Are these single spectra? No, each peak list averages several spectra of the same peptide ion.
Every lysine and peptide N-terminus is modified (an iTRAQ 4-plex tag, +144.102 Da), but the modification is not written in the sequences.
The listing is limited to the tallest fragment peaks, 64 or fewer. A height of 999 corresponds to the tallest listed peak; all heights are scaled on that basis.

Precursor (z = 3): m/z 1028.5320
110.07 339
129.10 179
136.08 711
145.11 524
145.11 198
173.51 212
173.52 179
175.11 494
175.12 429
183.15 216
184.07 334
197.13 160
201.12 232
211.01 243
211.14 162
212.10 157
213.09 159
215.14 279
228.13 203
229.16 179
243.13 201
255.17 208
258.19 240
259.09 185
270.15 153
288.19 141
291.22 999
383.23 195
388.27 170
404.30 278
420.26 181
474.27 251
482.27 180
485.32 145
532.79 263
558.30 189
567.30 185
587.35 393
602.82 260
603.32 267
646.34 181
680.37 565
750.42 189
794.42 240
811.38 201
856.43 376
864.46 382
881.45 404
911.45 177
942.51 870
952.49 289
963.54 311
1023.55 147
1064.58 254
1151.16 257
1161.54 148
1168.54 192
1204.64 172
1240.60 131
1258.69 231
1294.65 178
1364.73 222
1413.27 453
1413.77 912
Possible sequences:
1. ITDIYNVTSASLSAYGFALASNPYEK [very strong]
Formula: C135[13C]6H215N31[15N]2O44
Share of listed intensity explained: 32%
Marked peaks:
| m/z | ion |
|---|---|
| 291.22 | y1 |
| 136.08 | immonium Y |
| 680.37 | y4 |
| 145.11 | cleaved tag |
| 881.45 | y6 |
| 587.35 | b4 |
| 864.46 | b6 |
| 952.49 | y7 |
| 1064.58 | b8 |
| 474.27 | b3 |
| 794.42 | y5 |
| 258.19 | b1 |
| 750.42 | b5 |
| 420.26 | y2 |
| 1204.64 | b10-H2O |

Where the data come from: The sample was obtained from Plasmodium falciparum. Fragmentation type: HCD.